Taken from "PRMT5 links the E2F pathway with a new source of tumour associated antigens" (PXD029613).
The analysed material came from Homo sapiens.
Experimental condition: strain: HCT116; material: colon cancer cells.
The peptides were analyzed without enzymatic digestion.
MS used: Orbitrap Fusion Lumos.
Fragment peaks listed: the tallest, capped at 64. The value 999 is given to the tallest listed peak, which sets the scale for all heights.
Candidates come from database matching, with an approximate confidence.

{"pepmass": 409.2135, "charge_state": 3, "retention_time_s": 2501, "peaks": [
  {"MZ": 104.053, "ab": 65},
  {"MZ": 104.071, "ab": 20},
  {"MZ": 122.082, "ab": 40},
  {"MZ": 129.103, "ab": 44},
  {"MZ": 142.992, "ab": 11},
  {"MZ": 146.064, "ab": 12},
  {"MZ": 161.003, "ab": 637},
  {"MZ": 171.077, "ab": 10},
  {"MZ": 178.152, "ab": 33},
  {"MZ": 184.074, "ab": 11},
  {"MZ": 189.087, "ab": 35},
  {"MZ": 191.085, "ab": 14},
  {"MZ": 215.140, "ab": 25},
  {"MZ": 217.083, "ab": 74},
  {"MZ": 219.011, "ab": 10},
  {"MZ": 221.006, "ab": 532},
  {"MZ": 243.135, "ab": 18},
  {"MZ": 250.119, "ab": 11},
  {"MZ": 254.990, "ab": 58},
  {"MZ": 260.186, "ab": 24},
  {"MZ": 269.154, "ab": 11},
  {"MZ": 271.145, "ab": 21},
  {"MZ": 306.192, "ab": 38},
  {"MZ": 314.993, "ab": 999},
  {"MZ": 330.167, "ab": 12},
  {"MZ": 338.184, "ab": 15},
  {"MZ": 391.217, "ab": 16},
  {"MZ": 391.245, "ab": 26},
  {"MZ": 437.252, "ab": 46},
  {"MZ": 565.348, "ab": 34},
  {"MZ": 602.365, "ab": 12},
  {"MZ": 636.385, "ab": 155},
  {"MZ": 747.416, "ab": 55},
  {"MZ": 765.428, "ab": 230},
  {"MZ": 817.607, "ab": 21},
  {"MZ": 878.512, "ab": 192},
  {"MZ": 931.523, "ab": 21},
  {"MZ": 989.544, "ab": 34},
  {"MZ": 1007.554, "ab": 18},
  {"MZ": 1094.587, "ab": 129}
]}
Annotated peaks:
- 338.18: y2+ +RY
- 437.25: y3+ +V
- 565.35: y4+ +K
- 636.39: y5+ +A
- 765.43: y6+ +E
- 878.51: y7+ +I
- 1007.55: y8+ +E
- 1094.59: y9+ +S
- 747.42: y6-H2O+
- 989.54: y8-H2O+
- 191.09: a2+
- 330.17: int. SEI
- 104.05: imm(M)
Best match: MSEIEAKVRY (99%)
Chemical formula: C53H88N14O17S
Error: +1.2 ppm
Explained intensity: 26%
Bond coverage: 8 of 9
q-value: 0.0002
Protein: Talin-1 (TLN1, Q9Y490)
Organism: Homo sapiens
Order not shown by the fragments: R9-Y10